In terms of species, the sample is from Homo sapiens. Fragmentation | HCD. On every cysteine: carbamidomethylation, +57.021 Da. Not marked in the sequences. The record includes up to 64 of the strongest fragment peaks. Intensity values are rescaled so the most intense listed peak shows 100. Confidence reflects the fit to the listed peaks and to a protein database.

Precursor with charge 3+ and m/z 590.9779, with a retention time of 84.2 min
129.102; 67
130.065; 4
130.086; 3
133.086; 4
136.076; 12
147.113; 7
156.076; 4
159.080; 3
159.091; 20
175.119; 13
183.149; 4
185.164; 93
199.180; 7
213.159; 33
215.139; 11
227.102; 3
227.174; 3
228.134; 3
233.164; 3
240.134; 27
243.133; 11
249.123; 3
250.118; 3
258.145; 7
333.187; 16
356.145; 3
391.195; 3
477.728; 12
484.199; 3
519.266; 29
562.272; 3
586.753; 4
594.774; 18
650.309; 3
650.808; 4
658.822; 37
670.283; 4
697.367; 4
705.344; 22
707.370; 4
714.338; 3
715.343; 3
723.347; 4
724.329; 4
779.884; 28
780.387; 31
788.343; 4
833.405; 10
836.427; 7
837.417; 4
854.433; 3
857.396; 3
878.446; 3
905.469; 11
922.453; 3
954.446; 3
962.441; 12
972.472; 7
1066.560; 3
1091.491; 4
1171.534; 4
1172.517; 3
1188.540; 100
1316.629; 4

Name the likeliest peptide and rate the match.
VIIEKPEEQWWSAR
Match confidence: 0.99

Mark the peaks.
159.091,immonium W
175.119,y1
185.164,a2
199.180,II-CO internal
213.159,b2
215.139,IE-CO internal
227.102,PE internal
227.174,II internal
240.134,EK-H2O internal
243.133,IE internal
258.145,EK internal
333.187,y3
356.145,PEE internal
484.199,PEEQ internal
519.266,y4
594.774,y9++
650.309,y10-NH3++
650.808,y10-NH3++ isotope
658.822,y10++
670.283,PEEQW internal
705.344,y5
714.338,y11-H2O++
723.347,y11++
779.884,y12++
780.387,y12++ isotope
833.405,y6
836.427,y13++
962.441,y7
1091.491,y8
1188.540,y9
1316.629,y10

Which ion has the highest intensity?
Peak at m/z 1188.540, assigned y9: the last 9 residues (PEEQWWSAR), charge 1+.

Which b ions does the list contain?
b2.